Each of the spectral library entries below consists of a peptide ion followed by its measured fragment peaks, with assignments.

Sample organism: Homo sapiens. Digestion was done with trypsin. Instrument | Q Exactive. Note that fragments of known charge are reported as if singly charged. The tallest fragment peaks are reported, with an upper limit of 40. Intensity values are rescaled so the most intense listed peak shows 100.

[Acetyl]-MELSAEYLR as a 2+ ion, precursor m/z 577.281
197.128|6%
201.087|1% = int AE
201.123|1% = int LS
215.139|9%
225.123|3%
249.159|6% = int YL-CO
265.118|1% = int EY-CO
271.176|8% = y2-NH3
277.154|3% = int YL
288.119|11% = int SAE
288.203|5% = y2
293.113|3% = int EY
294.145|3%
303.101|28% = b2
312.153|5%
364.150|3% = int AEY
365.183|1%
383.192|2%
416.184|2% = b3
423.188|1%
434.240|6% = y3-NH3
451.183|3% = int SAEY
451.267|21% = y3
485.205|1% = b4-H2O
562.300|3% = y4-H2O
563.280|1% = y4-NH3
580.309|21% = y4
651.347|32% = y5
720.366|5% = y6-H2O
738.378|100% = y6
833.446|2% = y7-H2O
851.462|32% = y7
962.501|7% = y8-H2O
980.504|15% = y8
Probability: 0.99

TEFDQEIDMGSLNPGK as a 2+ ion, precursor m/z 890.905
183.149|15%
185.092|10%
199.180|15%
203.103|35% = a2
204.134|7% = y2
211.144|26%
212.102|5%
213.086|6% = b2-H2O
215.139|5%
227.103|5%
227.175|7%
231.097|34% = b2
234.146|4%
244.093|6%
258.108|5%
263.102|6%
283.176|5% = y3-H2O
284.123|7%
301.187|67% = y3
342.130|5%
353.182|5%
374.207|7%
398.202|5% = y4-NH3
415.229|11% = y4
434.200|4%
672.369|6% = y7
707.350|9%
803.403|4% = y8
822.387|6%
864.434|16%
881.457|100%
905.433|6%
918.437|21% = y9
1031.517|4% = y10
1046.521|20%
1182.612|12%
1345.691|14%
1363.637|35%
1555.817|5%
1573.711|5%
Probability: 0.99